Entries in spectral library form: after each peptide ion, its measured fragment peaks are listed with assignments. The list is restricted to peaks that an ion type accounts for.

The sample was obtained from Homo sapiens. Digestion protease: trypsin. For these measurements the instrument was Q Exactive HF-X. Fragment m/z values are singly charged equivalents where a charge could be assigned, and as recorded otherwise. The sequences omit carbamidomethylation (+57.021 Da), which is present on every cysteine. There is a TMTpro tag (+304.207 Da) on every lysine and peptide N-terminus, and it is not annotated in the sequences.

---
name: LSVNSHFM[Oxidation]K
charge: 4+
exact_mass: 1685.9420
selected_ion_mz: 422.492
ms2:
- [110.072, 100, "imm(H)"]
- [120.081, 14, "imm(F)"]
- [305.214, 22, "intact tag"]
- [321.131, 5, "int(NSH-H2O)"]
- [339.141, 7, "int(NSH)"]
- [372.167, 7, "int(SHF)"]
- [451.320, 37, "y1"]
- [505.331, 23, "b2"]
- [534.358, 52, "y2-CH4SO"]
- [598.357, 17, "y2"]
- [681.426, 51, "y3-CH4SO"]
- [745.425, 20, "y3"]
- [818.485, 17, "y4-CH4SO"]
- [882.484, 18, "y4"]
- [969.516, 10, "y5"]
- [1066.537, 6, "y6-NH3"]
- [1083.558, 8, "y6"]
- [1182.628, 5, "y7"]
Confidence: 0.99

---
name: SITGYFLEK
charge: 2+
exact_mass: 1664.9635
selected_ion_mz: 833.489
ms2:
- [120.081, 11, "imm(F)"]
- [136.076, 14, "imm(Y)"]
- [305.214, 43, "intact tag"]
- [311.140, 4, "int(YF)"]
- [322.140, 10, "int(TGY)"]
- [364.252, 17, "a1"]
- [368.161, 5, "int(GYF)"]
- [392.247, 100, "b1"]
- [451.320, 90, "y1"]
- [469.209, 6, "int(TGYF)"]
- [477.336, 25, "a2"]
- [487.321, 12, "b2-H2O"]
- [505.332, 59, "b2"]
- [562.353, 14, "y2-H2O"]
- [578.386, 5, "a3"]
- [580.363, 61, "y2"]
- [588.369, 6, "b3-H2O"]
- [606.379, 45, "b3"]
- [645.391, 6, "b4-H2O"]
- [663.401, 55, "b4"]
- [693.448, 58, "y3"]
- [798.469, 59, "a5"]
- [826.464, 94, "b5"]
- [840.516, 49, "y4"]
- [945.537, 27, "a6"]
- [973.533, 91, "b6"]
- [1003.582, 19, "y5"]
- [1058.621, 7, "a7"]
- [1060.602, 43, "y6"]
- [1086.617, 46, "b7"]
- [1143.643, 4, "y7-H2O"]
- [1161.648, 40, "y7"]
- [1215.659, 50, "b8"]
- [1274.735, 12, "y8"]
- [1665.973, 98, "parent"]
Confidence: 0.99